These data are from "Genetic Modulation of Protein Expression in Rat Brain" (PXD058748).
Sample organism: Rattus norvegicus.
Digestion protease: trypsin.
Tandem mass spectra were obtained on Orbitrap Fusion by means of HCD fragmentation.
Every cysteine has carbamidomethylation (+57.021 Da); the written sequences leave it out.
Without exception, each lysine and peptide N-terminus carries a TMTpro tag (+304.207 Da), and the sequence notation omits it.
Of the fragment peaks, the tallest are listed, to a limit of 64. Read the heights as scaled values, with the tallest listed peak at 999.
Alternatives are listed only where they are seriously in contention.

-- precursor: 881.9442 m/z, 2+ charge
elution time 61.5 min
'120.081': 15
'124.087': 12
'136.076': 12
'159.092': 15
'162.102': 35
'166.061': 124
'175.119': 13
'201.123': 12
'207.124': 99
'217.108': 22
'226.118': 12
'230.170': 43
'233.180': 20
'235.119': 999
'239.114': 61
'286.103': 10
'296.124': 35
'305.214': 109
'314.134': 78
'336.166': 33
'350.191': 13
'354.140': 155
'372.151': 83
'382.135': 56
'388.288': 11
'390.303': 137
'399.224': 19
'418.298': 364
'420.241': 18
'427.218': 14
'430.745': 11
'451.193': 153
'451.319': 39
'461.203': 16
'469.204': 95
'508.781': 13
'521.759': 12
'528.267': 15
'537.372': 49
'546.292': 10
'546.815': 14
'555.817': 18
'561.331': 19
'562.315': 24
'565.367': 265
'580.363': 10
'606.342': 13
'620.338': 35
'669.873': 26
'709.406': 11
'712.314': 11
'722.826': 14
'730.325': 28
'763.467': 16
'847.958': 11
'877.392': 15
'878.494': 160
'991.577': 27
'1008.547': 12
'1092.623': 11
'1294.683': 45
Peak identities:
* 372.151 = y3
* 469.204 = y4
* 418.298 = b1
* 565.367 = b2
* 763.467 = b4
* 878.494 = b5
* 991.577 = b6
* 1092.623 = b7
* 1294.683 = b9
* 354.140 = y3-H2O
* 451.193 = y4-H2O
* 390.303 = a1
* 537.372 = a2
* 207.124 = int PH-CO
* 235.119 = int PH
* 239.114 = int HT
* 296.124 = int PTD-H2O
* 314.134 = int PTD
* 336.166 = int PHT
* 427.218 = int PTDI
* 461.203 = int FPTD
* 528.267 = int PTDIT
* 120.081 = Imm-F
* 305.214 = tag ion
Likeliest peptide: LFPTDITSDPHTD
Confidence: 99%
PTMs: only the fixed ones
Theoretical neutral mass: 1761.8746 Da
Mass error: -0.4 ppm
Intensity explained: 79%
Measured neutral mass: 1761.874 Da
Residues the ladder does not order: P3-T4, S8-D9, H11-D13